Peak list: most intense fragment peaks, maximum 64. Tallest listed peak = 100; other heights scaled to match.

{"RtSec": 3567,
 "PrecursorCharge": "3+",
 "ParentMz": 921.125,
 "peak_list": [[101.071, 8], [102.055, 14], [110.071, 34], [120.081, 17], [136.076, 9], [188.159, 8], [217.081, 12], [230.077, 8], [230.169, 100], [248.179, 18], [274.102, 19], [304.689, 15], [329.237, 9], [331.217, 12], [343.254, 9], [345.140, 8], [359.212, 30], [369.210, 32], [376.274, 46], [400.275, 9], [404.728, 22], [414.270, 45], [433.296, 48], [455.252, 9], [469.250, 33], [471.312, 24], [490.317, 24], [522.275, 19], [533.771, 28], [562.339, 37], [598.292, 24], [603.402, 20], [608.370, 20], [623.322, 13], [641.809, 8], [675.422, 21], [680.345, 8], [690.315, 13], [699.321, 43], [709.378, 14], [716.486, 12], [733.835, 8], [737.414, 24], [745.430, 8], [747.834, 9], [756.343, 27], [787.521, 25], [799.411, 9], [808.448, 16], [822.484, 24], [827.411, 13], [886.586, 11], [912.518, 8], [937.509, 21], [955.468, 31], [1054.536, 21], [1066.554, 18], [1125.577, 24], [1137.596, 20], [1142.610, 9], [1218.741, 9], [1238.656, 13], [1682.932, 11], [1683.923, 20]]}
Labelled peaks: y(1) at 376.274, y(2) at 433.296, y(3) at 562.339, y(4) at 675.422, y(5) at 822.484, y(8) at 1137.596, b(1) at 329.237, b(2) at 400.275, b(3) at 471.312, b(4) at 608.370, b(4)++ at 304.689, b(5) at 737.414, b(5)++ at 369.210, b(6) at 808.448, b(6)++ at 404.728, b(7)++ at 469.250, b(8)++ at 533.771, b(9)++ at 598.292, b(10)++ at 641.809, b(11)++ at 699.321, b(12)++ at 756.343, b(11)-H2O++ at 690.315, b(12)-NH3++ at 747.834, internal ES at 217.081, internal DN at 230.077, E immonium at 102.055, H immonium at 110.071, F immonium at 120.081, intact tag at 230.169
First choice: (tmt)-VAAHEAEEESDNIAEDFLEGK(tmt) [confident, 99%]
Mods: a TMT 6/10/11-plex tag on the N-terminus and a TMT 6/10/11-plex tag on K21 | Matched intensity: 58% | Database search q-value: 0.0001 | From protein: Vacuolar protein sorting-associated protein 37A (VPS37A, Q8NEZ2)

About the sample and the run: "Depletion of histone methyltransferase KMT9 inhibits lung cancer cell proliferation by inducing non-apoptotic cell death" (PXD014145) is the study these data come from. Sample from Homo sapiens. The sample: strain: A549; material: cells; time: 3 days after transfection; medium: DMEM with 10% fetal calf serum; mixed conditions: siControl and siKMT9alpha knock-down, 4 replicates each. Proteolytic enzyme: trypsin. Measured on Q Exactive (HCD).